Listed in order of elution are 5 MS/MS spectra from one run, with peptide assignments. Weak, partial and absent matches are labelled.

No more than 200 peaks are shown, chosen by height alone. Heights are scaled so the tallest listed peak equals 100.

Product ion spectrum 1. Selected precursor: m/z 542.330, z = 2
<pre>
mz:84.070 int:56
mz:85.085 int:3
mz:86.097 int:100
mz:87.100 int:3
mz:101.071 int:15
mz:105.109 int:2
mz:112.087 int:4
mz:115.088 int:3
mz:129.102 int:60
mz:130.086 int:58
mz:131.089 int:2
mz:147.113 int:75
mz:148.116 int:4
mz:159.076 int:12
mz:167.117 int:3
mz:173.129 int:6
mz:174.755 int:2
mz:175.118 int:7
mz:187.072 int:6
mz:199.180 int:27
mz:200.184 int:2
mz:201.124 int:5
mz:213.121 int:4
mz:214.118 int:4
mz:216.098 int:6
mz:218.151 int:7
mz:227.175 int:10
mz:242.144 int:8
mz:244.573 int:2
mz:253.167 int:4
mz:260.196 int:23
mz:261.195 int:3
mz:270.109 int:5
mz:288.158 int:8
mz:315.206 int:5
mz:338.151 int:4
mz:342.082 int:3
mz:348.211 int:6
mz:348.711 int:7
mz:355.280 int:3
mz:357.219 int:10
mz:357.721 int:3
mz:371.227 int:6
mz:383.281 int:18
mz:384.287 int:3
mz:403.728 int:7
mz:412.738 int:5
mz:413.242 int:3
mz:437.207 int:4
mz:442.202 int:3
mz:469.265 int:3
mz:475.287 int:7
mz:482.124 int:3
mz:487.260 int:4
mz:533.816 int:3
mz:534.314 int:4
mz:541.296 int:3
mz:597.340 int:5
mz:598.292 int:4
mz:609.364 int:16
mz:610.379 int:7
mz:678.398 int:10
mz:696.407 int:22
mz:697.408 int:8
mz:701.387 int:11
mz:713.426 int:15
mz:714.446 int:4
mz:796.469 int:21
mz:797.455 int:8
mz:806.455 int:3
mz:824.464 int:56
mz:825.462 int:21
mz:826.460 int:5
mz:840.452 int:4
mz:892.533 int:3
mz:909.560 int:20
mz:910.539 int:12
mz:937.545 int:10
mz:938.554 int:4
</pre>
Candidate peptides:
#1 LIRPESQIK (confident)
Theoretical neutral mass: 1082.6448 Da
Fragment assignments: 86.097 is imm. L/I | 87.100 is imm. L/I M+1 | 101.071 is imm. Q | 112.087 is imm. R-NH3 | 129.102 is y1-H2O | 130.086 is y1-NH3 | 131.089 is y1-NH3 M+1 | 147.113 is y1 | 148.116 is y1 M+1 | 199.180 is a2 | 200.184 is a2 M+1 | 216.098 is int SQ | 227.175 is b2 | 260.196 is y2 | 348.711 is b6(2+) | 355.280 is a3 | 371.227 is y3-NH3 | 383.281 is b3 | 384.287 is b3 M+1 | 403.728 is b7-H2O(2+) | 412.738 is b7(2+) | 413.242 is b7(2+) M+1 | 475.287 is y4 | 533.816 is parent-NH3(2+) | 534.314 is parent-NH3(2+) M+1 | 609.364 is b5 | 678.398 is b6-H2O | 696.407 is b6 | 697.408 is b6 M+1 | 701.387 is y6 | 796.469 is a7 | 806.455 is b7-H2O | 824.464 is b7 | 825.462 is b7 M+1 | 826.460 is b7 M+2 | 840.452 is y7-NH3 | 937.545 is b8 | 938.554 is b8 M+1

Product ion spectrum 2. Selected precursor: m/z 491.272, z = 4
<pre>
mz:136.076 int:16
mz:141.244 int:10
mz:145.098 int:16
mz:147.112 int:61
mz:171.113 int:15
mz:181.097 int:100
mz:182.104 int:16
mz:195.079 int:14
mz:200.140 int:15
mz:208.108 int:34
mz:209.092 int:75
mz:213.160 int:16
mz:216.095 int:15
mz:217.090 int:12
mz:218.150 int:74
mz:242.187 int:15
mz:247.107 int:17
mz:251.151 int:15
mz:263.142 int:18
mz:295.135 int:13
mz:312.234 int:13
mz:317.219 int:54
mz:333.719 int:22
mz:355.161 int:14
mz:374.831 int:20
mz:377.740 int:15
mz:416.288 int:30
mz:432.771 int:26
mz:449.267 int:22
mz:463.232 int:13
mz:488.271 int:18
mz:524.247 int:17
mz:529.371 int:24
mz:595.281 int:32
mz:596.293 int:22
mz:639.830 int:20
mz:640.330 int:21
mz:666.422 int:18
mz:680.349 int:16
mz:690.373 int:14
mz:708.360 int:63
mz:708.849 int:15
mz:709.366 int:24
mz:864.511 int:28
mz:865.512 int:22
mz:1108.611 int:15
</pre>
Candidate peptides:
#1 QPSQTALKDEPTHLVVAK (probable)
Theoretical neutral mass: 1961.0582 Da
Fragment assignments: 147.112 is y1 | 171.113 is int VA | 200.140 is y2-H2O | 208.108 is b2-H2O | 209.092 is b2-NH3 | 213.160 is int LV | 218.150 is y2 | 242.187 is int LK | 251.151 is int HL | 295.135 is b3-H2O | 317.219 is y3 | 333.719 is y6(2+) | 416.288 is y4 | 432.771 is y8(2+) | 524.247 is b5-H2O | 529.371 is y5 | 595.281 is b6-H2O | 639.830 is b12-H2O(2+) | 640.330 is b12-H2O(2+) M+1 | 666.422 is y6 | 708.360 is b7-H2O | 708.849 is b13-NH3(2+) | 709.366 is b7-H2O M+1 | 1108.611 is y10

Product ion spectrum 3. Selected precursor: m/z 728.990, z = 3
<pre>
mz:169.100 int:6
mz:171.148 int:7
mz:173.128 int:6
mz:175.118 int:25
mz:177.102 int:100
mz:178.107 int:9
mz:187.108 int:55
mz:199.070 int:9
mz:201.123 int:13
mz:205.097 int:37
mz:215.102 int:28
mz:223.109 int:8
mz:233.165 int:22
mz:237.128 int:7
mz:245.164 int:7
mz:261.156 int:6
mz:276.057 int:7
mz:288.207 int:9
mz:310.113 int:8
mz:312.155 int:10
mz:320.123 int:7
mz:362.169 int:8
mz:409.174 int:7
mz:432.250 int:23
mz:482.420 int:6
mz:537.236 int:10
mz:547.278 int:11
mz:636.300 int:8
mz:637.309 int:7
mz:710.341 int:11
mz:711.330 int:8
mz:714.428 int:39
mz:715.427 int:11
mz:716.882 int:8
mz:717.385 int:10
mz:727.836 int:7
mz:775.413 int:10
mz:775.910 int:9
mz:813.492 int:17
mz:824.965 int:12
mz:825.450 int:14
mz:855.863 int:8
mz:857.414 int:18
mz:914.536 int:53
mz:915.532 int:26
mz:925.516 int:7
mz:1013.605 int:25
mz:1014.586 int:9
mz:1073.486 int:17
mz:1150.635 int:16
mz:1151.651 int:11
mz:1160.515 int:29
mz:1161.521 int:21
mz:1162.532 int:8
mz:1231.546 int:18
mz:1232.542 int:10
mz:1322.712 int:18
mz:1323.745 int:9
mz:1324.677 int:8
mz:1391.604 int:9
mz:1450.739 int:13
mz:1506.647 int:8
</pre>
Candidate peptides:
#1 DVFIGFDC[Carbamidomethyl]ASSEFYDKER (possible)
#2 DVFLGFDC[Carbamidomethyl]ASSEFYDKER (possible)
The sequence fits with Ile and with Leu.
Fragment assignments (first sequence): 175.118 is y1 | 187.108 is a2 | 215.102 is b2 | 320.123 is int GFD | 362.169 is b3 | 432.250 is y3 | 537.236 is y8(2+) | 547.278 is y4 | 710.341 is y5 | 855.863 is y14(2+) | 857.414 is y6 | 1073.486 is y8 | 1160.515 is y9 | 1161.521 is y9 M+1 | 1162.532 is y9 M+2 | 1231.546 is y10 | 1232.542 is y10 M+1 | 1391.604 is y11
Probable second peptide in the scan: GFESLVVQGDHVTVGQQLIR, 3+, precursor 728.06. Ions: 205.097 is b2 | 813.492 is y7 | 914.536 is y8 | 1013.605 is y9 | 1322.712 is y12

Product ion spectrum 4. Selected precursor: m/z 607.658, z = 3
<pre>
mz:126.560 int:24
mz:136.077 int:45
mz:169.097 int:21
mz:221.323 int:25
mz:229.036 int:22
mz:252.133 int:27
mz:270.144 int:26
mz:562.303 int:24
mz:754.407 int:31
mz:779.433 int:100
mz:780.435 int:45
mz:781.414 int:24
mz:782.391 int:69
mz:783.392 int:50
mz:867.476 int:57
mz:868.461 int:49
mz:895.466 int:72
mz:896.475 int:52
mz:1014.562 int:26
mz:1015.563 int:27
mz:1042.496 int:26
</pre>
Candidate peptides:
#1 YRLEGYLFPATYSIK (probable)
Theoretical neutral mass: 1819.9509 Da
Fragment assignments: 136.077 is imm. Y | 169.097 is int PA | 252.133 is int PAT-H2O | 270.144 is int PAT | 562.303 is b4 | 779.433 is y7 | 780.435 is y7 M+1 | 782.391 is b6 | 783.392 is b6 M+1 | 867.476 is a7 | 895.466 is b7 | 896.475 is b7 M+1

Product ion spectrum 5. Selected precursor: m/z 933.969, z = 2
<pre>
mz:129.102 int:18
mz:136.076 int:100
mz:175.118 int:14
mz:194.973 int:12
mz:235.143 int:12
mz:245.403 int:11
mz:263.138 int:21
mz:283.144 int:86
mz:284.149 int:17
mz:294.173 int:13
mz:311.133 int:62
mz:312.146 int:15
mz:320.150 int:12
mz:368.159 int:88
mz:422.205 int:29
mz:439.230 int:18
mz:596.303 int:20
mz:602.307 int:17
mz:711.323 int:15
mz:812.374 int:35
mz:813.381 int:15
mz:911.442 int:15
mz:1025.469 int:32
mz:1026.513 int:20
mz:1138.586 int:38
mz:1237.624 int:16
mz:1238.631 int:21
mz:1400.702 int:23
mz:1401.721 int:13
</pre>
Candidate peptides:
#1 YFGVYVLNVTDNSTFK (confident)
Theoretical neutral mass: 1865.9200 Da
Fragment assignments: 129.102 is y1-H2O | 136.076 is imm. Y | 235.143 is int VY-CO | 263.138 is int VY | 283.144 is a2 | 284.149 is a2 M+1 | 368.159 is b3 | 596.303 is y5 | 711.323 is y6 | 812.374 is y7 | 813.381 is y7 M+1 | 911.442 is y8 | 1237.624 is y11 | 1238.631 is y11 M+1 | 1400.702 is y12

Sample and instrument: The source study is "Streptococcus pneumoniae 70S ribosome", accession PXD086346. The specimen is from Streptococcus pneumoniae TIGR4. Conditions of this sample: strain: TIGR4; material: purified 70S ribosome; genotype: wild type; extract: in-gel trypsin digest, three gel slices. The digesting enzyme was trypsin. Mass spectrometer: Q Exactive HF.